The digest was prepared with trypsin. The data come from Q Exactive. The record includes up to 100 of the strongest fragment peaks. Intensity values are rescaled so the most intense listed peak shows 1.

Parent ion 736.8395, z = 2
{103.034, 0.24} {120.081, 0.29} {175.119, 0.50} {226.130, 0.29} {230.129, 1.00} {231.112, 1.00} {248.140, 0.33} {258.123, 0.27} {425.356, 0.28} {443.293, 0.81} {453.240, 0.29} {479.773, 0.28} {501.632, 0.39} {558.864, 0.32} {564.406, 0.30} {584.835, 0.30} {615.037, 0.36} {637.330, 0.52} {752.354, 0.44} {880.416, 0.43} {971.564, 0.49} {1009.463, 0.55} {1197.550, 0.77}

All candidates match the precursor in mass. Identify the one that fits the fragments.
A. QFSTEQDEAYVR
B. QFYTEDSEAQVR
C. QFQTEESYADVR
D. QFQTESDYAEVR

A, that is, QFSTEQDEAYVR. How many b and y ions does each candidate match? 6 for A, 2 for B, 2 for C and 4 for D.

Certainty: 0.99
Peak labels: imm F at 120.081 | y_1 at 175.119 | a_2 at 248.140 | b_2-18 at 258.123 | y_5 at 637.330 | y_6 at 752.354 | y_7 at 880.416 | y_8 at 1009.463 | y_10 at 1197.550